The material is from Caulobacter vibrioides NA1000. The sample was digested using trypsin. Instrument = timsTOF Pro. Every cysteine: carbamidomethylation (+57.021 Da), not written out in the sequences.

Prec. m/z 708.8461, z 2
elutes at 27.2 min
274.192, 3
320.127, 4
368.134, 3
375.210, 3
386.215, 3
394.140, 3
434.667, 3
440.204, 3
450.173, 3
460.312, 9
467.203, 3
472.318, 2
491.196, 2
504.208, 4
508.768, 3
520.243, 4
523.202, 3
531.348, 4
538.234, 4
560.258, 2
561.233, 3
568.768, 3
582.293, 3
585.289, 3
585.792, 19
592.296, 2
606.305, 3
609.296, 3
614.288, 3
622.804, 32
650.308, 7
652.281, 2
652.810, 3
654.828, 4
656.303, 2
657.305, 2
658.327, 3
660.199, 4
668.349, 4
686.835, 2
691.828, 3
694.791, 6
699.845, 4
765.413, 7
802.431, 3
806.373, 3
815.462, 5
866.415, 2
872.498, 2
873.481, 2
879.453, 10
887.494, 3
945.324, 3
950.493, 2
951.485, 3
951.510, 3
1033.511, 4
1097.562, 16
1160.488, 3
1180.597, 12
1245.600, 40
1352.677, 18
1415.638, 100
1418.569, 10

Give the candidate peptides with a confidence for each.
TAM(+15.99)FANM(+15.99)SASLIK - confident

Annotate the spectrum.
- 460.31: y4
- 531.35: y5
- 765.41: y7
- 879.45: y8
- 950.49: y9
- 1097.56: y10
- 622.80: y11²⁺
- 658.33: y12²⁺
- 320.13: b3
- 467.20: b4
- 538.23: b5
- 652.28: b6
- 815.46: y8-CH4SO
- 1180.60: y11-CH4SO
- 614.29: y11-NH3²⁺
- 699.85: precursor-H2O²⁺

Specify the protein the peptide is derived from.
Large ribosomal subunit protein bL17 (rplQ, B8H4G0), residues 18 to 30.

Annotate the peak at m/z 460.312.
m/z 460.312 corresponds to y4, i.e. the last 4 residues (SLIK), charge 1+.

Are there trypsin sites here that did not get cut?
Zero missed sites.